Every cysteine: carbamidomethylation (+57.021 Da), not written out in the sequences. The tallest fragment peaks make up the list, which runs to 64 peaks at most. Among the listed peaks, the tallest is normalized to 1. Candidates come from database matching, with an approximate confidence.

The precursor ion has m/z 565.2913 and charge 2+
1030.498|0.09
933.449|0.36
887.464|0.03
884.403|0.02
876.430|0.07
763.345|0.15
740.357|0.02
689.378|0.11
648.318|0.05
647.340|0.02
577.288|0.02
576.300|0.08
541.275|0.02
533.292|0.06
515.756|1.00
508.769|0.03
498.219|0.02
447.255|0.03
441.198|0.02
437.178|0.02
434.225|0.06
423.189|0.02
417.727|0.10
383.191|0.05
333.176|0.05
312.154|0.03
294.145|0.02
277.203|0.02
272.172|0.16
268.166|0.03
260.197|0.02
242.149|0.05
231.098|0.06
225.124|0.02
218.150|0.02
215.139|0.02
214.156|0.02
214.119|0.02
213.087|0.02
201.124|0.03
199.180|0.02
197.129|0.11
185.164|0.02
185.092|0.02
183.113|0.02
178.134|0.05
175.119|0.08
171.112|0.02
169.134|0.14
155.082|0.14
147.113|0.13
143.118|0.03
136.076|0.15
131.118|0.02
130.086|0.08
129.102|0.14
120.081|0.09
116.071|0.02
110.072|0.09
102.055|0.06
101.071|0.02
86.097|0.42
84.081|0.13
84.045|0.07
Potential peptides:
1) VPGLDDVTGEK, probability 99%
Calculated monoisotopic mass: 1128.5663 Da
Residues whose order the peaks leave open: G9-E10
Annotated peaks:
84.045	imm(E-H2O)
84.081	imm(K-NH3)
86.097	imm(L/I)
102.055	imm(E)
129.102	y1-H2O
130.086	y1-NH3
143.118	internal GL-CO
147.113	y1
155.082	internal PG
169.134	a2
171.112	internal GL
183.113	internal VT-H2O
197.129	b2
201.124	internal VT
268.166	internal PGL
333.176	y3
383.191	internal PGLD
434.225	y4
498.219	internal PGLDD
515.756	y10(2+)
533.292	y5
648.318	y6
763.345	y7
876.430	y8
933.449	y9
1030.498	y10

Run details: Digestion: trypsin. The mass spectrometer was Q Exactive Plus.